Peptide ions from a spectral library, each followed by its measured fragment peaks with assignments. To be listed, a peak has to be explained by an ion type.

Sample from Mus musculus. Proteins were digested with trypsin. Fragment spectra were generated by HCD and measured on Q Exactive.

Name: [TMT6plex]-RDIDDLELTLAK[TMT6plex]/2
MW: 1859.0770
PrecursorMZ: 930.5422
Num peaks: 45
102.055 1 immonium E
197.129 4 internal-LT-H2O
201.124 4 internal-DI-CO
215.139 4 internal-LT
225.124 3 internal-LE-H2O
229.119 3 internal-DI
230.170 99 intact tag
243.134 5 internal-LE
344.146 2 internal-DID
358.265 3 y1-H2O
359.248 3 y1-NH3
376.276 80 y1
429.302 11 y2-H2O
447.313 62 y2
479.259 4 b6++
560.398 28 y3
586.378 3 a3
614.371 13 b3
643.434 1 y4-H2O
661.445 27 y4
711.387 3 b4-H2O
729.398 57 b4
774.529 20 y5
826.415 4 b5-H2O
844.425 100 b5
885.557 1 y6-H2O
903.571 8 y6
921.537 8 precursor-H2O++
922.037 11 precursor-NH3++
957.509 19 b6
1016.656 23 y7
1086.552 30 b7
1114.671 2 y8-NH3
1131.685 11 y8
1171.641 3 a8
1199.633 11 b8
1246.711 3 y9
1282.675 11 b9-H2O
1300.683 8 b9
1341.782 2 y10-H2O
1359.790 7 y10
1395.761 5 b10-H2O
1413.771 5 b10
1484.802 5 b11
1485.804 6 b11 13C
Confidence: good

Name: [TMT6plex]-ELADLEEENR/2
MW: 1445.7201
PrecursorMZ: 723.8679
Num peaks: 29
102.055 20 immonium E
112.087 7 immonium R-NH3
158.093 25 y1-NH3
175.119 71 y1
215.140 5 internal-LE-CO
229.119 5 internal-DL
230.170 100 intact tag
243.135 4 internal-LE
272.136 32 y2-NH3
289.162 58 y2
331.219 33 a1
359.213 63 b1
418.206 19 y3
444.304 4 a2
472.297 30 b2
543.334 16 b3
547.246 8 y4
658.361 94 b4
676.291 6 y5
715.359 5 precursor-NH3++
771.444 21 b5
772.351 5 y6-NH3
789.377 45 y6
900.486 29 b6
975.435 7 y8
1029.528 6 b7
1088.525 8 y9
1089.521 8 y9 13C
1158.565 6 b8
Confidence: firm

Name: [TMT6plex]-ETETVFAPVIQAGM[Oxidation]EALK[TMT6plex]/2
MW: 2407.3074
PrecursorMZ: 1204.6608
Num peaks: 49
120.081 8 immonium F
169.098 2 internal-AP
169.134 12 internal-PV-CO
173.129 2 internal-TV-CO
197.129 12 internal-PV
200.104 2 internal-QA
201.124 4 internal-TV
230.170 100 intact tag
242.150 2 internal-IQ
268.166 2 internal-APV
310.212 5 internal-PVI
331.218 25 a1
359.213 45 b1
359.249 2 y1-NH3
376.276 72 y1
432.266 10 a2
438.272 6 internal-PVIQ
442.251 4 b2-H2O
460.261 21 b2
489.360 26 y2
509.308 4 internal-PVIQA
560.398 26 y3
561.309 21 a3
571.295 2 b3-H2O
589.303 56 b3
662.356 19 a4
671.432 2 y4-H2O
672.341 29 b4-H2O
689.440 11 y4
690.351 82 b4
761.425 22 a5
771.409 22 b5-H2O
772.477 4 y5-CH4SO
789.419 71 b5
829.500 21 y6-CH4SO
836.471 10 y5
893.499 4 y6
900.537 18 y7-CH4SO
908.494 14 a6
918.476 4 b6-H2O
936.489 62 b6
964.539 4 y7
989.513 2 b7-H2O
1007.525 48 b7
1028.591 8 y8-CH4SO
1141.682 7 y9-CH4SO
1172.665 4 precursor-CH4SO++
1337.801 28 y11-CH4SO
1408.828 5 y12-CH4SO
Confidence: firm

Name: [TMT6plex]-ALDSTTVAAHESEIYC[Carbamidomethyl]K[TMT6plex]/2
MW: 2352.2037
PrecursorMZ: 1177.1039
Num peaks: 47
110.072 12 immonium H
201.123 1 internal-TV
209.103 2 internal-AH
230.170 90 intact tag
249.098 1 internal-HE-H2O
267.108 5 internal-HE
273.212 25 a1
280.140 2 internal-AAH
301.207 48 b1
338.146 2 internal-AHE
376.275 23 y1
386.296 12 a2
409.182 2 internal-AAHE
414.291 20 b2
483.184 2 internal-HESE
518.297 1 y2-H2O
529.318 100 b3
536.307 28 y2
588.354 2 a4
598.340 2 b4-H2O
616.349 15 b4
663.348 5 b11++
689.402 9 a5
699.370 37 y3
717.398 15 b5
762.381 2 b13-H2O++
771.384 2 b13++
790.450 6 a6
800.434 21 b6-H2O
812.454 17 y4
818.445 24 b6
889.518 6 a7
899.502 15 b7-H2O
917.513 20 b7
941.496 2 y5
988.550 32 b8
1028.531 24 y6
1059.589 17 b9
1139.555 2 y7-H2O
1157.569 11 y7
1196.648 2 b10
1294.629 9 y8
1295.638 11 y8 13C
1325.683 2 b11
1326.690 2 b11 13C
1365.671 8 y9
1436.700 8 y10
Confidence: firm